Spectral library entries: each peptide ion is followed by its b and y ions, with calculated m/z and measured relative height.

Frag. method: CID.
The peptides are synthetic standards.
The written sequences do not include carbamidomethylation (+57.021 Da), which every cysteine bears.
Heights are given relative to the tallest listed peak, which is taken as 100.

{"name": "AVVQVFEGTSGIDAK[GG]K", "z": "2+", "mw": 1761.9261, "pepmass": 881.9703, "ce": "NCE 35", "mz": [270.181, 389.251, 398.240, 460.288, 497.308, 560.286, 575.315, 633.820, 644.377, 683.354, 688.399, 745.420, 747.383, 773.419, 796.918, 808.918, 830.441, 832.452, 846.452, 931.488, 933.500, 990.521, 1018.520, 1075.542, 1119.564, 1188.626, 1266.632, 1303.653, 1365.701, 1374.690, 1493.759, 1592.828, 1616.828], "ab": [3, 10, 13, 21, 22, 1, 40, 3, 12, 4, 9, 41, 18, 22, 49, 2, 8, 42, 2, 10, 22, 100, 6, 3, 46, 12, 96, 7, 31, 4, 6, 1, 10], "assignment": ["b3+", "y2+", "b4+", "y3+", "b5+", "y10++", "y4+", "y11++", "b6+", "y12++", "y5+", "y6+", "y13++", "b7+", "y14++", "b15++", "b8+", "y7+", "y15++", "b9+", "y8+", "y9+", "b10+", "b11+", "y10+", "b12+", "y11+", "b13+", "y12+", "b14+", "y13+", "y14+", "b15+"]}

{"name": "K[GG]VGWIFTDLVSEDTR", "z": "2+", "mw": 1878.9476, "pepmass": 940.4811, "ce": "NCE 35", "mz": [276.167, 342.214, 391.194, 399.235, 410.214, 473.761, 520.236, 585.314, 587.816, 607.268, 680.867, 698.398, 706.337, 741.367, 819.421, 845.467, 853.425, 934.448, 946.515, 1035.495, 1061.542, 1174.625, 1182.564, 1273.694, 1295.648, 1360.726, 1481.727, 1489.769, 1538.749, 1604.796, 1637.817, 1705.843], "ab": [15, 16, 6, 7, 1, 1, 6, 35, 2, 59, 5, 60, 24, 4, 30, 25, 2, 5, 2, 36, 14, 13, 100, 36, 74, 5, 14, 5, 78, 18, 2, 3], "assignment": ["y2+", "b2+", "y3+", "b3+", "y7++", "b7++", "y4+", "b4+", "b9++", "y5+", "b11++", "b5+", "y6+", "y12++", "y7+", "b6+", "b14++", "y8+", "b7+", "y9+", "b8+", "b9+", "y10+", "b10+", "y11+", "b11+", "y12+", "b12+", "y13+", "b13+", "y14+", "b14+"]}

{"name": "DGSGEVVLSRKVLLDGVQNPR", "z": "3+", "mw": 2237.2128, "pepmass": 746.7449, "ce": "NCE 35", "mz": [272.172, 386.215, 446.152, 449.741, 500.757, 514.273, 545.220, 564.804, 613.342, 614.338, 619.864, 644.289, 670.363, 697.915, 727.422, 757.373, 785.390, 797.973, 813.446, 844.405, 847.507, 862.981, 897.041, 898.474, 927.010, 961.563, 984.031, 990.073, 1000.506, 1011.558, 1032.558, 1033.589, 1110.627, 1128.601], "ab": [5, 1, 4, 2, 7, 3, 5, 2, 5, 19, 1, 4, 75, 14, 18, 3, 100, 24, 4, 2, 34, 1, 28, 28, 3, 4, 8, 7, 5, 18, 1, 2, 4, 3], "assignment": ["y2+", "y3+", "b5+", "y8++", "b10++", "y4+", "b6+", "b11++", "y5+", "b12++", "y11++", "b7+", "y6+", "y12++", "b14++", "b8+", "y7+", "y14++", "b16++", "b9+", "y15++", "b17++", "y16++", "y8+", "b18++", "y17++", "b19++", "y18++", "b10+", "y9+", "b20++", "y19++", "y10+", "b11+"]}

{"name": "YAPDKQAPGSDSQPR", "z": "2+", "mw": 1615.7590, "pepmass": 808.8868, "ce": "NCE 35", "mz": [272.172, 487.262, 575.282, 585.797, 691.837, 703.341, 727.355, 746.343, 774.378, 843.396, 914.433, 1042.491, 1130.511, 1170.586, 1285.613, 1345.602, 1382.666], "ab": [1, 20, 2, 16, 100, 11, 7, 4, 25, 66, 38, 20, 12, 3, 1, 3, 2], "assignment": ["y2+", "y4+", "b5+", "y11++", "y13++", "b6+", "y14++", "y7+", "b7+", "y8+", "y9+", "y10+", "b11+", "y11+", "y12+", "b13+", "y13+"]}

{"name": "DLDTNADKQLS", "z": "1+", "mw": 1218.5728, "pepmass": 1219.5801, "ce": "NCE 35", "mz": [475.287, 559.236, 590.314, 630.273, 661.352, 745.300, 775.394, 873.395, 876.442, 991.469, 1001.453, 1104.553, 1114.537], "ab": [8, 1, 5, 13, 4, 14, 5, 12, 26, 9, 72, 19, 100], "assignment": ["y4+", "b5+", "y5+", "b6+", "y6+", "b7+", "y7+", "b8+", "y8+", "y9+", "b9+", "y10+", "b10+"]}

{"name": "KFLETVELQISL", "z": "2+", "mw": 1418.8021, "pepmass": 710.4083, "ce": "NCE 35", "mz": [219.134, 332.218, 359.710, 389.255, 424.232, 460.277, 480.774, 518.297, 544.803, 573.361, 601.345, 619.345, 644.861, 702.403, 718.413, 801.472, 847.456, 902.519, 960.540, 1031.562, 1088.599, 1144.646, 1201.683, 1288.715, 1291.714], "ab": [11, 10, 5, 5, 1, 14, 6, 14, 19, 17, 50, 9, 100, 23, 20, 8, 20, 14, 35, 7, 52, 1, 53, 2, 2], "assignment": ["y2+", "y3+", "b6++", "b3+", "b7++", "y4+", "b8++", "b4+", "b9++", "y5+", "b10++", "b5+", "b11++", "y6+", "b6+", "y7+", "b7+", "y8+", "b8+", "y9+", "b9+", "y10+", "b10+", "b11+", "y11+"]}

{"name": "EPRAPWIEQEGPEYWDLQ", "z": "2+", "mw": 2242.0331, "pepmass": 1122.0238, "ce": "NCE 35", "mz": [375.187, 383.204, 454.241, 551.294, 561.267, 724.330, 737.373, 760.362, 841.894, 850.457, 853.373, 934.934, 950.425, 979.500, 992.447, 1007.447, 1008.976, 1048.989, 1057.503, 1107.558, 1136.490, 1236.601, 1264.548, 1293.622, 1390.675, 1393.591, 1506.675, 1519.718, 1682.781, 1789.807, 1860.844, 1868.860, 1983.887], "ab": [3, 1, 3, 1, 18, 14, 5, 1, 3, 22, 1, 19, 30, 17, 16, 59, 19, 100, 9, 9, 10, 31, 26, 14, 3, 31, 17, 12, 16, 13, 4, 6, 2], "assignment": ["y3+", "b3+", "b4+", "b5+", "y4+", "y5+", "b6+", "b13++", "b14++", "b7+", "y6+", "b15++", "y7+", "b8+", "b16++", "y8+", "y16++", "b17++", "y17++", "b9+", "y9+", "b10+", "y10+", "b11+", "b12+", "y11+", "y12+", "b13+", "b14+", "y14+", "y15+", "b15+", "b16+"]}